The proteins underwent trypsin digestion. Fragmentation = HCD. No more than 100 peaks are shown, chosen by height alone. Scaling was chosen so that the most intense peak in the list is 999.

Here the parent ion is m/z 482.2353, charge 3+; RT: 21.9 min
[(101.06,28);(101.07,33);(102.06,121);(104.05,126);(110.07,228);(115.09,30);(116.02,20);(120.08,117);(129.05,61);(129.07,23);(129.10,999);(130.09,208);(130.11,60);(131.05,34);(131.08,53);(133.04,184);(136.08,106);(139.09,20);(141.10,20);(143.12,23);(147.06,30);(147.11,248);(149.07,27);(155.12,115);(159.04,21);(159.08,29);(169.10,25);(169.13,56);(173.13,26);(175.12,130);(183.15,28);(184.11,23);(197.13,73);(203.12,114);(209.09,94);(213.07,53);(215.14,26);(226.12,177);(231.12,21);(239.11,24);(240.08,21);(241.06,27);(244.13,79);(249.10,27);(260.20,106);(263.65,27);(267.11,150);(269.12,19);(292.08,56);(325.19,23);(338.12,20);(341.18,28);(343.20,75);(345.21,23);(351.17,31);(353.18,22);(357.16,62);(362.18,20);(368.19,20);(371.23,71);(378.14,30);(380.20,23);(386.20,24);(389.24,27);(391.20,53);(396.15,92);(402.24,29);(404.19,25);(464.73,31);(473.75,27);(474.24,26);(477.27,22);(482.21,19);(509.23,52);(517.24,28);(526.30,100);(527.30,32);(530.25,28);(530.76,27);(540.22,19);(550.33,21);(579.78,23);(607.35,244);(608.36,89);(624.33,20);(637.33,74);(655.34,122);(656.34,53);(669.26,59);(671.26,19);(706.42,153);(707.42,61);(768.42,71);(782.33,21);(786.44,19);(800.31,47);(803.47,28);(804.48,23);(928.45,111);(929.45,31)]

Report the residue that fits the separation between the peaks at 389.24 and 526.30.
With a residue mass of 137.06, histidine (H) matches the gap of 137.06.

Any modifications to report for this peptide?
Yes, namely carbamylation on the N-terminus and carbamidomethylation on C5.

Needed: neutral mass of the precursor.
1443.684 Da, the result of (m/z minus 1.00728) times 3.

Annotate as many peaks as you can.
immonium E = 102.06, immonium M = 104.05, immonium H = 110.07, y1-H2O = 129.10, y1-NH3 = 130.09, y1-H2O isotope = 130.11, a1 = 131.05, immonium C(cam) = 133.04, y1 = 147.11, b1 = 159.04, y2 = 260.20, y4^2+ = 263.65, b2-H2O = 269.12, internal-IEH-H2O = 362.18, b3-H2O = 368.19, y3-H2O = 371.23, internal-EHE-H2O = 378.14, internal-IEH = 380.20, b3 = 386.20, y3 = 389.24, internal-EHE = 396.15, y7^2+ = 464.73, internal-IEHE = 509.23, b4 = 517.24, y4 = 526.30, y4 isotope = 527.30, y8^2+ = 530.25, y8^2+ isotope = 530.76, internal-C(cam)IEH = 540.22, y9^2+ = 579.78, y5-H2O = 637.33, y5 = 655.34, y5 isotope = 656.34, y6 = 768.42, y7 = 928.45

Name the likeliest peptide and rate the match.
(carb)-DKVMC(cam)IEHEIK (99%)
Probable co-eluting peptide: C(cam)PVGYVLR, 2+, precursor 482.26. Ions: y1 = 175.12, b3 = 357.16, y4 = 550.33, y5 = 607.35, y6 = 706.42, y7 = 803.47